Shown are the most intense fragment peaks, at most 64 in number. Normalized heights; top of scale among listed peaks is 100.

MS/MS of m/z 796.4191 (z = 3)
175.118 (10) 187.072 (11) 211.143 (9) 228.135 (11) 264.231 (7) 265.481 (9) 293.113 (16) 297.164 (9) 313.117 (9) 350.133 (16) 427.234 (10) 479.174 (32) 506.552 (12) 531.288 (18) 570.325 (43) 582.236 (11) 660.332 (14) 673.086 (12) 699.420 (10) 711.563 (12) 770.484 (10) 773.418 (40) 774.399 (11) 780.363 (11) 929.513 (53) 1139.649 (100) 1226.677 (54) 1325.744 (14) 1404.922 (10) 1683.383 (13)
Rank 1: DAYELSLAAQVSPIGVLENELR [near certain]
PTMs: none; Calculated mass: 2386.2380 Da; Explained intensity: 74%; Backbone bonds with an ion: 11 of 21; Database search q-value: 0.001; Protein match: Coiled-coil protein (GL50803_00113677, A0A644F1V6); Precursor neutral mass: 2386.235 Da
Interpreted peaks: 175.12 (y1), 187.07 (b2), 211.14 (internal PI), 228.14 (internal QV), 293.11 (internal YE), 350.13 (b3), 479.17 (b4), 531.29 (y4), 570.33 (y10(2+)), 660.33 (y5), 773.42 (y6), 929.51 (y8), 1139.65 (y10), 1226.68 (y11), 1325.74 (y12)

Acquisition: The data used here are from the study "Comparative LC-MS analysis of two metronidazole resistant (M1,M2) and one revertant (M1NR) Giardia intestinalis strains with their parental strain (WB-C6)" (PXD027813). Sample organism: Giardia lamblia ATCC 50803. Sample details: material: trophozoite cells; medium: TYI-S-33; strain: WB-C6; genotype: parental, metronidazole sensitive. The digest was prepared with trypsin. Which instrument and fragmentation? Q Exactive Plus and HCD.